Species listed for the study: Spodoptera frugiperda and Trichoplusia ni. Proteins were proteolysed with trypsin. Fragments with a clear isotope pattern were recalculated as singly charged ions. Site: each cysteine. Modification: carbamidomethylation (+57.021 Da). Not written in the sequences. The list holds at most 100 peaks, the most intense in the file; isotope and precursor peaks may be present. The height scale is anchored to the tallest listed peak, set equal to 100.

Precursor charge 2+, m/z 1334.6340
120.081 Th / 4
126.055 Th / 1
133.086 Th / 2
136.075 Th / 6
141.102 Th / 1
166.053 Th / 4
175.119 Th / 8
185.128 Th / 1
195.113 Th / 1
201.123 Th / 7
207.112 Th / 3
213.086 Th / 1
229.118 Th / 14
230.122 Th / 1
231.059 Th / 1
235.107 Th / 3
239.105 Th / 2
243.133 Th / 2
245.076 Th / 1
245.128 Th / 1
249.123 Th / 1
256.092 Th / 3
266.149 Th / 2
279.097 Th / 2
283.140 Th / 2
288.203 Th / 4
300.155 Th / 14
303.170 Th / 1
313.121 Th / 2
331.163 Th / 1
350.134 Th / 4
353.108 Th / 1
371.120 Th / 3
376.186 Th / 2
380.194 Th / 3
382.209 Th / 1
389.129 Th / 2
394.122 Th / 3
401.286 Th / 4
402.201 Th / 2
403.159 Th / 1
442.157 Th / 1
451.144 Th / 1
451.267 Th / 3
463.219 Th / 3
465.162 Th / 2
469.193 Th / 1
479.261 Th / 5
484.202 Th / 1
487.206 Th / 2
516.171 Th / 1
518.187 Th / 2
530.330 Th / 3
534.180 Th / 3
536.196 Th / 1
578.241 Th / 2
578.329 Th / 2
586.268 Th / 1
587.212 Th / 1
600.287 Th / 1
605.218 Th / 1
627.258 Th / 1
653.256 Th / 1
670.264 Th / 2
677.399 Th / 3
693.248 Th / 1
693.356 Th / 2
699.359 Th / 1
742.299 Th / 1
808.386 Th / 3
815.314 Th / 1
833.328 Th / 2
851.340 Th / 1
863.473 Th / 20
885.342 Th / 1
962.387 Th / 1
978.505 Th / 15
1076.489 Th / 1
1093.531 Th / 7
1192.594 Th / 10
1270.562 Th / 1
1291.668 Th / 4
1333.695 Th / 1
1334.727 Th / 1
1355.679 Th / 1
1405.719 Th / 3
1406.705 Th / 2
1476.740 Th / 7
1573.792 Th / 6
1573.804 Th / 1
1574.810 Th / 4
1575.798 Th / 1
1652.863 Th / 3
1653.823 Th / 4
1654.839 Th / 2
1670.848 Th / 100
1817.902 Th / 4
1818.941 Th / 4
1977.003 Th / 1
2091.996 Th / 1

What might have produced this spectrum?
DLAYDDGTFPPANVVDDWFEILR (prob. 99%)

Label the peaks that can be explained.
- y1, 175.119
- y2, 288.203
- y3, 401.286
- y4, 530.330
- y5, 677.399
- y6, 863.473
- y7, 978.505
- y8, 1093.531
- y9, 1192.594
- y10, 1291.668
- y11, 1405.719
- y12, 1476.740
- y13, 1573.804
- y14, 1670.848
- y15, 1817.902
- b2, 229.118
- b3, 300.155
- b4, 463.219
- b5, 578.241
- b8, 851.340
- y8-NH3, 1076.489
- y14-NH3, 1653.823
- b8-H2O, 833.328
- a2, 201.123
- LA internal, 185.128
- PP internal, 195.113
- AY-CO internal, 207.112
- DD internal, 231.059
- AY internal, 235.107
- EI internal, 243.133
- FP internal, 245.128
- TF internal, 249.123
- PPA internal, 266.149
- YD internal, 279.097
- PAN internal, 283.140
- AYD internal, 350.134
- PPAN internal, 380.194
- PANV internal, 382.209
- DDGT internal, 389.129
- YDD internal, 394.122
- YDDG internal, 451.144
- AYDD internal, 465.162
- PPANV internal, 479.261
- PPANVV internal, 578.329
- immonium F, 120.081
- immonium Y, 136.075
- b2 isotope, 230.122
- y14-NH3 isotope, 1654.839